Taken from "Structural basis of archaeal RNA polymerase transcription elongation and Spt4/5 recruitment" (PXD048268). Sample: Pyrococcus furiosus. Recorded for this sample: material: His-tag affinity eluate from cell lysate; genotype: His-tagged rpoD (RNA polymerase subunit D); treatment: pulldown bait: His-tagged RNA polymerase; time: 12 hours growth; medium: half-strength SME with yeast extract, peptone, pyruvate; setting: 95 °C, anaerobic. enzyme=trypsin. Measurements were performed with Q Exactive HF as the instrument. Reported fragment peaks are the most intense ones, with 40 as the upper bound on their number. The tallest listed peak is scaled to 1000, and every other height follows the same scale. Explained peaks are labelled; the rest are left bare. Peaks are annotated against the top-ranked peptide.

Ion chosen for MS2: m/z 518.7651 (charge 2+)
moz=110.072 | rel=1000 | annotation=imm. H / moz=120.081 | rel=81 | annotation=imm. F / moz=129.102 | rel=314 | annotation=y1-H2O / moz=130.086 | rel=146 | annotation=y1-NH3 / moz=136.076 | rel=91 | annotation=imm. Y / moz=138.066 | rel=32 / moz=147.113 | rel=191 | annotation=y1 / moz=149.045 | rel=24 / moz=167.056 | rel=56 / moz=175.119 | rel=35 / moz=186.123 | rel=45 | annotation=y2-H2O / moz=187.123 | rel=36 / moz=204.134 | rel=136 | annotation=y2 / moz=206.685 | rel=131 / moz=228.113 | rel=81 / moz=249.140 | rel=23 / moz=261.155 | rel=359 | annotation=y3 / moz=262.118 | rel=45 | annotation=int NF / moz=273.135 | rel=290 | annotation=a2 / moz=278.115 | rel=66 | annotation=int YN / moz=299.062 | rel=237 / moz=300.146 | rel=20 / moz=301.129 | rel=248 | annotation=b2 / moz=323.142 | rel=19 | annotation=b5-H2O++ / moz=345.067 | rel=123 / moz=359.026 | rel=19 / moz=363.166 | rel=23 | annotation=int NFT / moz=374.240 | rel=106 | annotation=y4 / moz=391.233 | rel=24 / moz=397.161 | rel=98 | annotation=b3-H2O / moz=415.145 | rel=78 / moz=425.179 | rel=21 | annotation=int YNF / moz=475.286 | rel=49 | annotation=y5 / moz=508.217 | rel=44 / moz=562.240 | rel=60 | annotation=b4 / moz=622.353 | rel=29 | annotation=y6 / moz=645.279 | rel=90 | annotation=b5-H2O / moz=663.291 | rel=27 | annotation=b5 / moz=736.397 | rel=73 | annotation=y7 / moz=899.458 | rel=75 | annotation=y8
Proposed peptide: HYNFTIGGK (99%)
Modified residues: none
Molecular formula: C48H69N13O13
Monoisotopic mass: 1035.5138 Da
Cleavages seen: 8 of 8
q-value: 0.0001
Observed mass: 1035.516 Da
Order not shown by the fragments: none